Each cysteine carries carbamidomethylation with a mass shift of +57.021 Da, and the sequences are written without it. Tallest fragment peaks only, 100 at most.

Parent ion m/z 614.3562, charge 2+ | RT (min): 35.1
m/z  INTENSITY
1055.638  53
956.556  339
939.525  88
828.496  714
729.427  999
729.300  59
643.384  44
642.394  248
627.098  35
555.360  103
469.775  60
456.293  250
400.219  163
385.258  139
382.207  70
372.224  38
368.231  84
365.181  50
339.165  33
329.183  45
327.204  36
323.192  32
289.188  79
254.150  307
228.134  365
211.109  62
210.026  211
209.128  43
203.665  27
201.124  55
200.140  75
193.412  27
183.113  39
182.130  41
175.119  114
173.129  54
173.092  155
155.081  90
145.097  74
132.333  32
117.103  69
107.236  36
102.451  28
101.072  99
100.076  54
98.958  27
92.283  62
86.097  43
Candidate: ATVQVSSVAPLR
Assignment confidence: confident
PTMs: none; Bonds covered: 9 of 11; Protein's organism: Gibberella zeae; Measured neutral mass: 1226.698 Da
Ions assigned:
ion	m/z
y(1) +R	175.12
y(3) +PL	385.26
y(4) +A	456.29
y(5) +V	555.36
y(6) +S	642.39
y(7) +S	729.43
y(8) +V	828.50
y(9) +Q	956.56
b(2) +AT	173.09
b(4) +VQ	400.22
y(3)-NH3	368.23
y(9)-NH3	939.53
y(9)-H2O 2+	469.78
b(2)-H2O	155.08
b(3)-H2O	254.15
b(4)-H2O	382.21
a(2)	145.10
a(4)	372.22
int(TV-CO)	173.13
int(TV-H2O)	183.11
int(VQ-CO)	200.14
int(TV)	201.12
int(VQ)	228.13
int(VQV)	327.20
int(TVQ)	329.18
imm. L/I	86.10
imm. Q	101.07

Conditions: Species of origin: Fusarium graminearum. Sample details: extract: stress granule-enriched fraction. Proteins were proteolysed with trypsin. Mass spectrometer used: Q Exactive.